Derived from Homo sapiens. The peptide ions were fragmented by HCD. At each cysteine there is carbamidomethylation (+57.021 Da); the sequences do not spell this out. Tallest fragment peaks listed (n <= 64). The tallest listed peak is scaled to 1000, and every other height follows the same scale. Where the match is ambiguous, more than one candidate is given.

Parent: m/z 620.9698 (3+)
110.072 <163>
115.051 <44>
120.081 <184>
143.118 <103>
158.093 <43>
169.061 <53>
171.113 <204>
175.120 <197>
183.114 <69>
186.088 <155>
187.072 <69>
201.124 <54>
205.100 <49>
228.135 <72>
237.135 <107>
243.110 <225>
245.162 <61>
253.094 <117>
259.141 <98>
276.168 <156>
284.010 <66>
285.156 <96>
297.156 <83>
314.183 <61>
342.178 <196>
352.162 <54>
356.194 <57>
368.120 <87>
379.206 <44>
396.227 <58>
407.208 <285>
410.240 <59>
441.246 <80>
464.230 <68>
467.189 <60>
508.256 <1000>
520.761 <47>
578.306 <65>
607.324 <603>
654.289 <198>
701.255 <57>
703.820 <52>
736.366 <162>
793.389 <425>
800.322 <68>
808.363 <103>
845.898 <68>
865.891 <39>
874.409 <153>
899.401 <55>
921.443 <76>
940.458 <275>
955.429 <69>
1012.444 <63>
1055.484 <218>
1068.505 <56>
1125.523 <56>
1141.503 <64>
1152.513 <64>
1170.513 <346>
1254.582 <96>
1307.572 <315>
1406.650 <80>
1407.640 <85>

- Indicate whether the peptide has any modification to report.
  Modifications to report: none.

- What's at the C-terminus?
  Arginine, written R.

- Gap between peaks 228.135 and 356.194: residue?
  The peaks are 128.059 apart, matching glutamine (Q) with residue mass 128.059.

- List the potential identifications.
  1. LGGQVVHDDFGEVTMTR [0.99]

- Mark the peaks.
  {"175.120": "y1 +R", "276.168": "y2 +T", "407.208": "y3 +M", "508.256": "y4 +T", "607.324": "y5 +V", "736.366": "y6 +E", "793.389": "y7 +G", "940.458": "y8 +F", "1055.484": "y9 +D", "1170.513": "y10 +D", "1307.572": "y11 +H", "654.289": "y11^2", "1406.650": "y12 +V", "703.820": "y12^2", "845.898": "y15^2 +GQV", "874.409": "y16^2 +G", "171.113": "b2 +LG", "228.135": "b3 +G", "356.194": "b4 +Q", "921.443": "b9", "1068.505": "b10 +F", "1254.582": "b12 +GE", "158.093": "y1-NH3", "259.141": "y2-NH3", "865.891": "y16-NH3^2", "143.118": "a2", "115.051": "int(GG)", "169.061": "int(GE-H2O)", "183.114": "int(VT-H2O)", "186.088": "int(GQ)", "187.072": "int(GE)", "201.124": "int(VT)", "237.135": "int(VH)", "243.110": "int(GGQ)", "253.094": "int(HD)", "285.156": "int(GQV)", "342.178": "int(GGQV)", "352.162": "int(VHD)", "368.120": "int(HDD)", "467.189": "int(VHDD)", "110.072": "immonium H", "120.081": "immonium F"}

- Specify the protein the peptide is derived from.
  Putative HERC2-like protein 3 (HERC2P3, Q9BVR0), residues 932 to 948.

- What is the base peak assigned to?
  The identity of the m/z 508.256 peak is y4: the last 4 residues (TMTR), charge 1+.

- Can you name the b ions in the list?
  b2, b3, b4, b9, b10 and b12.